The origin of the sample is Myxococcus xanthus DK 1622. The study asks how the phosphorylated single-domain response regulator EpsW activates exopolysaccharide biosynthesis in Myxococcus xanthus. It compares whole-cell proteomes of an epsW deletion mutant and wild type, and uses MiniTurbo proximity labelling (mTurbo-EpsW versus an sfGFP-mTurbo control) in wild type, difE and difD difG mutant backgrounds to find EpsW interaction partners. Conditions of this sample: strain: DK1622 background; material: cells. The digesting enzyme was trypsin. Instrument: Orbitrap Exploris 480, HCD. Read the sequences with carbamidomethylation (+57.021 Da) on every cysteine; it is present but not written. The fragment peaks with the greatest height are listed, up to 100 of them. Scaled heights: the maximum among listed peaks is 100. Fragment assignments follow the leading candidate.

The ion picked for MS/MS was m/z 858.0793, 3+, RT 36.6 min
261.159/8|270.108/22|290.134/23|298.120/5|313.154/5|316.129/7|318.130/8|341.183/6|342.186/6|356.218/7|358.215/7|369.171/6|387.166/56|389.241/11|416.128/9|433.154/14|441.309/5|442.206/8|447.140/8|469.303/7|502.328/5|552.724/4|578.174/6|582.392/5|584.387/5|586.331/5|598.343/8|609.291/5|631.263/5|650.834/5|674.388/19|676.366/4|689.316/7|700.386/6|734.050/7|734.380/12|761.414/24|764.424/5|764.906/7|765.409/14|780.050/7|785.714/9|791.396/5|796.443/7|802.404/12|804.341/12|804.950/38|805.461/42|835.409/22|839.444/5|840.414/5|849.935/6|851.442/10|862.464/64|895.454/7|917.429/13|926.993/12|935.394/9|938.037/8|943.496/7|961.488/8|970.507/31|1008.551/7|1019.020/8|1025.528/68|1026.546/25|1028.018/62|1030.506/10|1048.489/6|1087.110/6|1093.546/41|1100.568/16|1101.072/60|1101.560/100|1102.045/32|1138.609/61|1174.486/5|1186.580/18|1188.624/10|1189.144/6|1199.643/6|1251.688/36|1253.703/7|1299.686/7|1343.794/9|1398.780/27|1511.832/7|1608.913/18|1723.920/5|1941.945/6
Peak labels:
mz,ion
674.388,y7
761.414,y8 +S
862.464,y9 +T
1025.528,y10 +Y
1138.609,y11 +L
1251.688,y12 +I
1398.780,y13 +F
1511.832,y14 +L
1608.913,y15 +P
804.950,y15 2+
1723.920,y16 +D
926.993,y17 2+ +E
970.507,y18 2+ +S
1028.018,y19 2+ +D
1093.546,y20 2+ +M
1186.580,y21 2+ +W
387.166,b3 +AEW
1174.486,b10
796.443,y15-NH3 2+
961.488,y18-H2O 2+
1019.020,y19-H2O 2+
261.159,internal LF
290.134,internal WM-CO
298.120,internal EW-H2O
316.129,internal EW
318.130,internal WM
358.215,internal PLF
433.154,internal WMD
Likeliest peptide: AEWMDSEDPLFILYTSGSTGKPK, 99%
Theoretical neutral mass: 2571.2203 Da; Error: -1.6 ppm; Explained intensity: 49%; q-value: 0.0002; Precursor neutral mass: 2571.216 Da; Termini: one end was not made by the enzyme